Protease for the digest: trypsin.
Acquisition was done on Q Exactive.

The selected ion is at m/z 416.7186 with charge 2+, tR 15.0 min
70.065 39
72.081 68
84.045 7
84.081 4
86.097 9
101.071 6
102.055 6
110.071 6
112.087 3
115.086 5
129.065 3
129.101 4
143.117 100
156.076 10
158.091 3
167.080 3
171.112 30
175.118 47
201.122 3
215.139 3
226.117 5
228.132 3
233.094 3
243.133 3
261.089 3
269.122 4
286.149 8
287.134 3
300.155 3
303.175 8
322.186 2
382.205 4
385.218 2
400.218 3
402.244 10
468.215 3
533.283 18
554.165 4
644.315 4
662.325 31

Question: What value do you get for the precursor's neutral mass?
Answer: Multiplying (m/z − 1.00728) by 2 gives a neutral mass of 831.423 Da.

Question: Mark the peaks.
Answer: 175.118 (y1), 303.175 (y2), 402.244 (y3), 533.283 (y4), 662.325 (y5), 171.112 (b2), 300.155 (b3), 158.091 (y1-NH3), 286.149 (y2-NH3), 385.218 (y3-NH3), 644.315 (y5-H2O), 143.117 (a2), 228.132 (internal-VQ), 233.094 (internal-EM-CO), 261.089 (internal-EM), 72.081 (immonium V), 84.045 (immonium E-H2O), 101.071 (immonium Q), 102.055 (immonium E), 112.087 (immonium R-NH3)

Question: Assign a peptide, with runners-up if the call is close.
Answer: AVEMVQR - 0.99

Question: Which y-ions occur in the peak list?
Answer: y1, y2, y3, y4 and y5.

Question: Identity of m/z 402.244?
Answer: At m/z 402.244: y3, corresponding to the last 3 residues (VQR), charge 1+.

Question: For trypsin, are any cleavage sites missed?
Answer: Missed cleavages: none.